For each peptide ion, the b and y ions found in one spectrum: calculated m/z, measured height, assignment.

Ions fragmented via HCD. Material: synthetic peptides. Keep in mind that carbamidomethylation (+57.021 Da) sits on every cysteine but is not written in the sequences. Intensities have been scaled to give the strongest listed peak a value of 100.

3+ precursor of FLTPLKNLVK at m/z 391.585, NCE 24
147.11 / 16.0 [y1]
246.18 / 4.0 [y2]
261.16 / 17.0 [b2]
357.75 / 3.0 [y6^2]
359.27 / 2.0 [y3]
362.21 / 4.0 [b3]
406.27 / 94.0 [y7^2]
456.80 / 100.0 [y8^2]
473.31 / 9.0 [y4]
513.34 / 18.0 [y9^2]
601.40 / 11.0 [y5]
714.49 / 10.0 [y6]
811.54 / 23.0 [y7]
814.48 / 2.0 [b7]
927.57 / 2.0 [b8]

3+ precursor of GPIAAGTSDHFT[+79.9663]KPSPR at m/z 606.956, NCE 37
155.08 / 100.0 [b2]
175.12 / 34.0 [y1]
268.17 / 23.0 [b3]
272.17 / 14.0 [y2]
339.20 / 8.0 [b4]
359.20 / 7.0 [y3]
456.26 / 66.0 [y4]
525.25 / 13.0 [y8^2]
584.35 / 23.0 [y5]
740.83 / 10.0 [y13^2]
776.35 / 14.0 [y14^2]
907.43 / 6.0 [b10]

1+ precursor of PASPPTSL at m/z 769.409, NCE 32
169.10 / 2.0 [b2]
219.13 / 1.0 [y2]
256.13 / 2.0 [b3]
353.18 / 3.0 [b4]
417.23 / 12.0 [y4]
514.29 / 100.0 [y5]
551.28 / 3.0 [b6]
601.32 / 11.0 [y6]
638.31 / 5.0 [b7]

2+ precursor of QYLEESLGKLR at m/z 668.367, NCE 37
175.12 / 27.0 [y1]
288.20 / 12.0 [y2]
292.13 / 22.0 [b2]
337.22 / 4.0 [y6^2]
401.74 / 2.0 [y7^2]
405.21 / 15.0 [b3]
416.30 / 6.0 [y3]
466.26 / 4.0 [y8^2]
473.32 / 41.0 [y4]
522.81 / 6.0 [y9^2]
586.40 / 23.0 [y5]
673.44 / 74.0 [y6]
802.48 / 83.0 [y7]
931.52 / 97.0 [y8]
1044.60 / 100.0 [y9]
1207.67 / 11.0 [y10]

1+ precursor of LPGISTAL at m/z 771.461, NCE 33
203.14 / 8.0 [y2]
211.14 / 19.0 [b2]
268.17 / 100.0 [b3]
381.25 / 39.0 [b4]
391.22 / 7.0 [y4]
468.28 / 15.0 [b5]
569.33 / 9.0 [b6]
640.37 / 25.0 [b7]
658.38 / 69.0 [y7]

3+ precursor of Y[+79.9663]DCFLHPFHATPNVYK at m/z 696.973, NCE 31
147.11 / 54.0 [y1]
310.18 / 51.0 [y2]
359.06 / 28.0 [b2]
409.24 / 9.0 [y3]
465.25 / 46.0 [y8^2]
519.09 / 72.0 [b3]
538.78 / 12.0 [y9^2]
587.31 / 100.0 [y10^2]
620.34 / 63.0 [y5]
649.25 / 16.0 [b9^2]
655.84 / 59.0 [y11^2]
666.16 / 13.0 [b4]
684.77 / 12.0 [b10^2]
712.38 / 33.0 [y12^2]
721.39 / 35.0 [y6]
735.29 / 17.0 [b11^2]
779.25 / 8.0 [b5]
785.91 / 56.0 [y13^2]
792.43 / 48.0 [y7]
840.84 / 33.0 [b13^2]
865.93 / 57.0 [y14^2]
890.37 / 19.0 [b14^2]
916.31 / 47.0 [b6]
923.44 / 32.0 [y15^2]
929.48 / 24.0 [y8]
1076.55 / 16.0 [y9]
1160.43 / 10.0 [b8]
1173.61 / 68.0 [y10]